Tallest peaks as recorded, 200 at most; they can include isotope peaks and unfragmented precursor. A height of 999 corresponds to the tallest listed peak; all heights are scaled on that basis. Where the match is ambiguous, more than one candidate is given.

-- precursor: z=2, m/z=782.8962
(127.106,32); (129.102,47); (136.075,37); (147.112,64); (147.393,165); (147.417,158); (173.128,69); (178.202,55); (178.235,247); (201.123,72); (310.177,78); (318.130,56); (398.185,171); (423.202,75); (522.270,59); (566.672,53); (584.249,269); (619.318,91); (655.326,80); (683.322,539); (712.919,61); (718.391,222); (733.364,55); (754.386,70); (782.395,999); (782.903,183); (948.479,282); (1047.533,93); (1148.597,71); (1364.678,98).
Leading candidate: VTTDTVAHSETLYK - 99%
PTMs: none
Formula: C68H109N17O25
Explained intensity: 28%
Backbone bonds with an ion: 7 of 13
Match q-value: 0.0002
Protein match: Protein ABHD18 (LOC113502966, A0A7E5WIK8)
Protein positions: 340-353
Organism: Trichoplusia ni
Observed mass: 1563.778 Da
Order not shown by the fragments: T3-D4, A7-L12
Annotation: y(1)-H2O 129.102; imm Y 136.075; y(1) 147.112; a(2) 173.128; b(2) 201.123; y(2) 310.177; internal TTD 318.130; b(12)-H2O++ 619.318; y(13)++ 733.364; parent++ 782.903; y(8) 948.479; y(9) 1047.533; y(10) 1148.597; y(12) 1364.678

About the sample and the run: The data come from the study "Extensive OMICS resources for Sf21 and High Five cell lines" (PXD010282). Organisms in this study: Spodoptera frugiperda and Trichoplusia ni. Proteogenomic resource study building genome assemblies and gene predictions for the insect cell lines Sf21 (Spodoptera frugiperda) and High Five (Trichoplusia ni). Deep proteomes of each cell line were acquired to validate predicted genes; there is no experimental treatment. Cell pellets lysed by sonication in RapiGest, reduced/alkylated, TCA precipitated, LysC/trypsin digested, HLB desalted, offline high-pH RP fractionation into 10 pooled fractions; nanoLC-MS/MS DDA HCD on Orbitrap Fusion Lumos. Sample conditions: strain: High Five; material: cells; extract: tryptic peptides, high pH reversed-phase prefractionated; method: MaxQuant Andromeda peak list, HCD FTMS. The proteins had been digested by trypsin. Multiply charged fragments may be listed at their singly charged m/z, since the data were charge-deconvoluted.